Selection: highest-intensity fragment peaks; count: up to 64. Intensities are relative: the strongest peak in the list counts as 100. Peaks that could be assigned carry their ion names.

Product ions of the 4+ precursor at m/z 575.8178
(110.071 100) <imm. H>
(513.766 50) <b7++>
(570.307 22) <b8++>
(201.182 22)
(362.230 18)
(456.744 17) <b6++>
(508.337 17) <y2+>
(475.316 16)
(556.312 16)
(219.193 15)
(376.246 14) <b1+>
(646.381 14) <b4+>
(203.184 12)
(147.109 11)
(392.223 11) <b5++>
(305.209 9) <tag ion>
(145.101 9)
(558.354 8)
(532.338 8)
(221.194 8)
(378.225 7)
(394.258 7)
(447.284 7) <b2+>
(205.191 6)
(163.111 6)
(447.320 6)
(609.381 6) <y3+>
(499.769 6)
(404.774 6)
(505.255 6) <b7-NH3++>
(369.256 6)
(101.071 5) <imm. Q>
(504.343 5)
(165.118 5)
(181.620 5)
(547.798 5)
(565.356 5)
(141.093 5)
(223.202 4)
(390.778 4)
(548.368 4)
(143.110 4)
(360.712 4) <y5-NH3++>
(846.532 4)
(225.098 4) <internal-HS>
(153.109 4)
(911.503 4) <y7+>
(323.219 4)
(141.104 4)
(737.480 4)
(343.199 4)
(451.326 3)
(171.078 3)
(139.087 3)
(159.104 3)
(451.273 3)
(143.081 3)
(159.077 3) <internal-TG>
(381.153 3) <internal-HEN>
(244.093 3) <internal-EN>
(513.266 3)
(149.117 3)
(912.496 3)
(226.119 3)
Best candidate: (itraq8)-AAQAHENIIHSSGATGK(itraq8)
How sure: 99%
Chemical formula: C84[13C]14H162N30[15N]2O31; Precursor mass error: -3.2 ppm; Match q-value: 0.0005; Observed mass: 2299.242 Da

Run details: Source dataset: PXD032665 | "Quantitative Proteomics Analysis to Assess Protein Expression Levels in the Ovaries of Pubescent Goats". The sample material stems from Capra hircus. Sample conditions: strain: Anhui white goat; material: ovary; itraq mix: prepubertal and pubertal ovaries. The protease here was trypsin. Source instrument: Q Exactive HF.